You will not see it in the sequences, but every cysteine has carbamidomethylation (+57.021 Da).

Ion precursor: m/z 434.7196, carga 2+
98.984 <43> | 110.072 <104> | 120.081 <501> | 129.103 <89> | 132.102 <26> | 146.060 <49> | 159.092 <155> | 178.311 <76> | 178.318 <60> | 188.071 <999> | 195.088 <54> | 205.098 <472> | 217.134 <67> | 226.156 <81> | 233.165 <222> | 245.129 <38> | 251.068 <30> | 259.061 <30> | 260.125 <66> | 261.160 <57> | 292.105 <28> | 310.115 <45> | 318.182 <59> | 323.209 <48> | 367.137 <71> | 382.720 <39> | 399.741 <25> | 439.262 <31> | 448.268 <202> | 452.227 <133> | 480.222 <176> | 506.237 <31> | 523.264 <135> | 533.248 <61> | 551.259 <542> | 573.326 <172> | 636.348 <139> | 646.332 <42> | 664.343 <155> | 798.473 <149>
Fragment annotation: 205.10: y1, 318.18: y2, 195.09: b2, 310.12: b3, 367.14: b4, 480.22: b5, 551.26: b6, 664.34: b7, 292.11: b3-H2O, 533.25: b6-H2O, 646.33: b7-H2O, 452.23: a5, 523.26: a6, 636.35: a7, 110.07: imm. H, 159.09: imm. W
Sequence: HGDGIALW (confidence 0.99)
Molecular formula: C40H57N11O11
Error: +0.9 ppm
Intensity explained: 43%
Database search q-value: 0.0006

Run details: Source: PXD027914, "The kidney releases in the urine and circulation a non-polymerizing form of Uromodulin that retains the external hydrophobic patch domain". Organism of origin: Homo sapiens. Experimental condition: method: Orbitrap Fusion Lumos, chymotrypsin digest, EThcD. Digestion of the proteins employed chymotrypsin. The technique used to fragment the peptides was HCD.